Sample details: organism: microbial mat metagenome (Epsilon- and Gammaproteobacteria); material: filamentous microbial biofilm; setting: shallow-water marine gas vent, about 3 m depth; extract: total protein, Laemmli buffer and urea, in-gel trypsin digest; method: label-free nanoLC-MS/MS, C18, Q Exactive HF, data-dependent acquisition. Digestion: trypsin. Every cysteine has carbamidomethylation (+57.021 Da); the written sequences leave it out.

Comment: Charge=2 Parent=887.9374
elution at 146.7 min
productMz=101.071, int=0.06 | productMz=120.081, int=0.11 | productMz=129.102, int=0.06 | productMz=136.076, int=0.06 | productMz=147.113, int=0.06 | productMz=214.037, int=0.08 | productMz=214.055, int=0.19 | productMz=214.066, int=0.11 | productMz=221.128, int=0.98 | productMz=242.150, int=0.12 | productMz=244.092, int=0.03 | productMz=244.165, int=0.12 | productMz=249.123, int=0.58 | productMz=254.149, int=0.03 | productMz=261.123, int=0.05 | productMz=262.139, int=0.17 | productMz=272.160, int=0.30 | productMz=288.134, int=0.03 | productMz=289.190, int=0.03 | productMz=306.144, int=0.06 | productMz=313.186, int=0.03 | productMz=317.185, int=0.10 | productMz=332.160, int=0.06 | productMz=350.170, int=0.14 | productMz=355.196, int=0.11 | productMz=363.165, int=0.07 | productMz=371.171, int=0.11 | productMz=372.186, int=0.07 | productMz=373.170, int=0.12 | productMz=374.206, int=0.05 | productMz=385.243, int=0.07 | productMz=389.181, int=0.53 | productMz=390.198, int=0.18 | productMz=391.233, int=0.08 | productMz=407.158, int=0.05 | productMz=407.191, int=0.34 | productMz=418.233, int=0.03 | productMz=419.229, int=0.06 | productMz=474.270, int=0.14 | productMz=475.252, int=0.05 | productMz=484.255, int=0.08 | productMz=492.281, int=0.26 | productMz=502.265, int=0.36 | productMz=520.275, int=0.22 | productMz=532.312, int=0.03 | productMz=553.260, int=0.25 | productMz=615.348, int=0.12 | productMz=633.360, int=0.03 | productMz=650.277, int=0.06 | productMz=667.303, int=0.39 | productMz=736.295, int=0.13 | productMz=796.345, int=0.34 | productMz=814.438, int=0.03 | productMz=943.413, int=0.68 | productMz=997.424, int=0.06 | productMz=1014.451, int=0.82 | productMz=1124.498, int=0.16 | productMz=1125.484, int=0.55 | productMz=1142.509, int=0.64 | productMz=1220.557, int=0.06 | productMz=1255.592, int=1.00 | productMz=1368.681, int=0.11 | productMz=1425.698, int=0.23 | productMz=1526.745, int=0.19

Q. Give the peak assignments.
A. y1 +K at 147.113; y2 +D at 262.139; y3 +Q at 390.198; y4 +Y at 553.260; y5 +N at 667.303; y6 +E at 796.345; y7 +F at 943.413; y8 +A at 1014.451; y9 +Q at 1142.509; y10 +I at 1255.592; y11 +I at 1368.681; y12 +G at 1425.698; y13 +T at 1526.745; b2 +TF at 249.123; b3 +T at 350.170; b4 +G at 407.191; b5 +I at 520.275; b6 +I at 633.360; y1-H2O at 129.102; y3-H2O at 372.186; y3-NH3 at 373.170; y5-NH3 at 650.277; y8-NH3 at 997.424; y9-H2O at 1124.498; y9-NH3 at 1125.484; b3-H2O at 332.160; b4-H2O at 389.181; b5-H2O at 502.265; b6-H2O at 615.348; b8-H2O at 814.438; a2 at 221.128; a5 at 492.281; int IQ at 242.150; int EN at 244.092; int TGI-H2O at 254.149; int TGI at 272.160; int FTG-H2O at 288.134; int FTG at 306.144; int IQA at 313.186; int TGII at 385.243; int ENY at 407.158; int FTGI at 419.229; Q immonium at 101.071; F immonium at 120.081; Y immonium at 136.076

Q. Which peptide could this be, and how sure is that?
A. TFTGIIQAFENYQDK
Probability: 99%